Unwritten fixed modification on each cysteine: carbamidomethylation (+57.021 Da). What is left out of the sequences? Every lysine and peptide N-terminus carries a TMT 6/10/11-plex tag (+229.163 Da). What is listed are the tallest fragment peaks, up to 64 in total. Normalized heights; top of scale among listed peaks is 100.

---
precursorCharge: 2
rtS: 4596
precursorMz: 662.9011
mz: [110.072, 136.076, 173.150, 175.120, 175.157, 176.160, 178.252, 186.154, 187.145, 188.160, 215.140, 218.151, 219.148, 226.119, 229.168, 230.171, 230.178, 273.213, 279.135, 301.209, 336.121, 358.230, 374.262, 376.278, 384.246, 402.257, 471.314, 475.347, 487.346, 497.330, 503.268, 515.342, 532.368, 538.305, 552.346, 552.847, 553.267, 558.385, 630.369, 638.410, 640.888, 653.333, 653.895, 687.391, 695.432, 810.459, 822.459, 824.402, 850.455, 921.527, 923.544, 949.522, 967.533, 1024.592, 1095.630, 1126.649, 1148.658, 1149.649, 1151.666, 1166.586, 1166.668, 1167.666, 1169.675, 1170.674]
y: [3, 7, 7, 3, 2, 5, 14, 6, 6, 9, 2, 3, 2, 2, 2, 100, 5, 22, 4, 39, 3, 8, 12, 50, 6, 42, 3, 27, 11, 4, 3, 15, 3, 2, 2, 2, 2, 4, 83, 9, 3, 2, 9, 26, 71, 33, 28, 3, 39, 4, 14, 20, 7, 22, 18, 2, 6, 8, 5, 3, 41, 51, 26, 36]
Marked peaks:
y1: 376.278
y2: 475.347
y3: 638.410
y4: 695.432
y5: 810.459
y6: 923.544
y7: 1024.592
b1: 301.209
b2: 402.257
b3: 515.342
b4: 630.369
b5: 687.391
b6: 850.455
b7: 949.522
b2-18: 384.246
b3-18: 497.330
a1: 273.213
a2: 374.262
a3: 487.346
a6: 822.459
a7: 921.527
parent-18^2+: 653.895
internal-TI-28: 187.145
internal-TI: 215.140
internal-DGY: 336.121
Y immonium: 136.076
whole tag: 230.171
Top hit: ATIDGYVK
Reliability: 0.99
Modified residues: only the fixed ones
Molecular formula: C55[13C]8H103N11[15N]2O17
Monoisotopic mass: 1323.7804 Da
Intensity explained: 69%
Cleavages seen: 7 of 7
Protein match: Large ribosomal subunit protein bL27 (rpmA, B8FUS1)
Location: 69-76
Organism: Desulfitobacterium hafniense
Observed mass: 1323.788 Da

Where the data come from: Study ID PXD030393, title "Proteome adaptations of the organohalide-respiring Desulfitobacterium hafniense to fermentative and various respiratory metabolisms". In terms of species, the sample is from Desulfitobacterium hafniense DCB-2. The sample: strain: DCB-2; material: cells; extract: OFF-Gel peptide fraction; fraction: 04. Enzyme: trypsin. The instrument in this experiment was Orbitrap Fusion Lumos; ions were fragmented by HCD.